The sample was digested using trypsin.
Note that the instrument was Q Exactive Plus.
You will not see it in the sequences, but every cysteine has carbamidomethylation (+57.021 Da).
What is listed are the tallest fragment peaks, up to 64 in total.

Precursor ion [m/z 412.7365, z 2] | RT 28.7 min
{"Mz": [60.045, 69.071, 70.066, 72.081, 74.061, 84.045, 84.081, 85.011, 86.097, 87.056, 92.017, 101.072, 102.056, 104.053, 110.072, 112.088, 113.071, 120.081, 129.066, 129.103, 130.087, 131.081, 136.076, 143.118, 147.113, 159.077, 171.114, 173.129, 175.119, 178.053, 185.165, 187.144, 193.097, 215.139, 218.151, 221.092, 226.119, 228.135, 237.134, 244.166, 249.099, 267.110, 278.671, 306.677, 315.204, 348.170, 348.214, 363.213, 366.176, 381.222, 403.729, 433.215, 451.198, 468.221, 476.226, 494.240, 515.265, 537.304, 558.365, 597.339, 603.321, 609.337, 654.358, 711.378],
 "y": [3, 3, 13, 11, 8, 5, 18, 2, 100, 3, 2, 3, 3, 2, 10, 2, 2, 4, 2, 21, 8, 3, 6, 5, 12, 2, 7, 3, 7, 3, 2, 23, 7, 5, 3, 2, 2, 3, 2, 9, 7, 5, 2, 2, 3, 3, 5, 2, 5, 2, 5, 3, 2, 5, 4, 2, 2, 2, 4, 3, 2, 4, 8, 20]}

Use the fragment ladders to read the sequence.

Precursor m/z 412.7365 at 2+ works out to 823.458 Da neutral mass.

y series | from C-terminus | start H2O + H+ (19.018):
y1 147.113: +128.095 = K
y2 244.166: +97.053 = P
y3 315.204: +71.038 = A
y? 597.339: +282.135 = a stretch of undetermined residues
y? 654.358: +57.019 = G
y? 711.378: +57.020 = G
Remainder from the last y ion to MH+: 113.09 = L/I

b series from the N-terminal end, starting value H+ (1.007):
b2 171.114: +170.107 = a mass that would fit A + V, or G + L/I
b3 228.135: +57.021 = G

Partial sequence: LGG{282.135}APK. Mass does not tell L from I, so L stands for either.

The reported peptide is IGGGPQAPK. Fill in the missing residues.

282.135 = GPQ (calculated 282.133)
Calculated mass 823.455 Da; observed 823.458 Da.

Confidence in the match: secure, 99%
Assignments: 70.066 is imm P; 84.045 is imm Q-NH3; 84.081 is imm K-NH3; 86.097 is imm L/I; 101.072 is imm Q; 129.103 is y(1)-H2O; 130.087 is y(1)-NH3; 143.118 is a(2); 147.113 is y(1); 171.114 is b(2); 226.119 is int(PQ); 228.135 is b(3); 244.166 is y(2); 315.204 is y(3); 403.729 is parent-H2O++; 597.339 is y(6); 654.358 is y(7); 711.378 is y(8)